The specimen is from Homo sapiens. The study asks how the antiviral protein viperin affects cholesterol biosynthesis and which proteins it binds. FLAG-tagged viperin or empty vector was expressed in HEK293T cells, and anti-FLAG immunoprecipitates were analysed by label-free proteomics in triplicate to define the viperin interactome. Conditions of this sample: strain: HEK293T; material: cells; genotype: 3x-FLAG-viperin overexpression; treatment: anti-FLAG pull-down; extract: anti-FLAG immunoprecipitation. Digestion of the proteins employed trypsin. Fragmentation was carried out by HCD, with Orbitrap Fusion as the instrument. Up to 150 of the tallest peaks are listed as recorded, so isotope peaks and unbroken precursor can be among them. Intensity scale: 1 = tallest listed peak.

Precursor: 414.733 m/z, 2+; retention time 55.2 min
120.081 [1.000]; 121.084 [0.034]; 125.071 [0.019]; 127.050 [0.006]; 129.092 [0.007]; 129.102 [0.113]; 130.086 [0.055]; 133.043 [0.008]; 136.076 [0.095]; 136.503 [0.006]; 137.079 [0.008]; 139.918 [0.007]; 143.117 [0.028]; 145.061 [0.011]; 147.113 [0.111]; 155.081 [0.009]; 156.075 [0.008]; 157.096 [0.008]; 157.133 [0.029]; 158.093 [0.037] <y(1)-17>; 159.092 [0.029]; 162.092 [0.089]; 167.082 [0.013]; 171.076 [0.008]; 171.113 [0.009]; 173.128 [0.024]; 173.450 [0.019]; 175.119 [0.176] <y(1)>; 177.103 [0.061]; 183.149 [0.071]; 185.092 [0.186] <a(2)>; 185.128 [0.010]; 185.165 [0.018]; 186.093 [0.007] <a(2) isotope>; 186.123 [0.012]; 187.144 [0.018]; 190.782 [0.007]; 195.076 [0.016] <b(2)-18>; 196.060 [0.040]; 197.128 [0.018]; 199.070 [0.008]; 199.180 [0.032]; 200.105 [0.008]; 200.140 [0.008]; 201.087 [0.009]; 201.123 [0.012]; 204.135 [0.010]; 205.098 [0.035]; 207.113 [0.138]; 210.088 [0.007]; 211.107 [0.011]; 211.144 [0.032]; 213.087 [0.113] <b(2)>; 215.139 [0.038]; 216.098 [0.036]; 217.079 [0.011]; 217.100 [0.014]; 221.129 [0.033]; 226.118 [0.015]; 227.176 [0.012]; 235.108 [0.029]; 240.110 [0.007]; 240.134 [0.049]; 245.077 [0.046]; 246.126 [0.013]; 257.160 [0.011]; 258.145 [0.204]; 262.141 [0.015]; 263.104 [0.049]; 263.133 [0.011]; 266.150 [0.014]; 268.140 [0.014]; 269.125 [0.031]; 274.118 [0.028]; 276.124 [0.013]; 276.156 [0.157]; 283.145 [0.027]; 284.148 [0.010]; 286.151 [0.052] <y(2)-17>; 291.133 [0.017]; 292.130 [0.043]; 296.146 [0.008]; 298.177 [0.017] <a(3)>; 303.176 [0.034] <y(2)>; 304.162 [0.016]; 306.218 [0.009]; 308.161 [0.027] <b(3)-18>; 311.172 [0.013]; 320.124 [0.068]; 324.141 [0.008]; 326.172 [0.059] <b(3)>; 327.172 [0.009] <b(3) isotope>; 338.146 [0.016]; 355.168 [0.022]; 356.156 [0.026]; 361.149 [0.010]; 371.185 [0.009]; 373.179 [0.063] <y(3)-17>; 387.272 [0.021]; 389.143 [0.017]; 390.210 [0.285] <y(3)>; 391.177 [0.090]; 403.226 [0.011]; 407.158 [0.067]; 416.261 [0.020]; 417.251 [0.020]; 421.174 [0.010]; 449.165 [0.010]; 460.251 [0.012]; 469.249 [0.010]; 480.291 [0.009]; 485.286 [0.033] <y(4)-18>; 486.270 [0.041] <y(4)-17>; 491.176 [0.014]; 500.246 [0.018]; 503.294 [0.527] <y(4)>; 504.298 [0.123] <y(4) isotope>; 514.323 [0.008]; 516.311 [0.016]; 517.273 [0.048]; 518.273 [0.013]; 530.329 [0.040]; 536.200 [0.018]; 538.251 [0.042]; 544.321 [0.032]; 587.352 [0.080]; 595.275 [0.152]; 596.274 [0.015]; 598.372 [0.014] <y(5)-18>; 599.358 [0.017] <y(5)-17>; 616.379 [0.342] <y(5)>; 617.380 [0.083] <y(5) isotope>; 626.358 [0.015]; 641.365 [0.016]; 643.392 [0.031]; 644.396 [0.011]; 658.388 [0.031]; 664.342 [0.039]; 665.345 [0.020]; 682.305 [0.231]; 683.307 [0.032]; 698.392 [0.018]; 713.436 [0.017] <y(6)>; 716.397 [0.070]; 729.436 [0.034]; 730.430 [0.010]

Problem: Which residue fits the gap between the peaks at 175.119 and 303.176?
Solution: For a gap of 128.057, the match is glutamine (Q), with residue mass 128.059.

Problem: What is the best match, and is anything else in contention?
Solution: DPLLSQR
Probability correct: 0.99
Probably co-isolated: FSGFDEK, charge 2, m/z 415.19; its peaks: 147.113 [y(1)], 235.108 [b(2)], 276.156 [y(2)], 292.130 [b(3)], 538.251 [y(4)], 595.275 [y(5)], 682.305 [y(6)]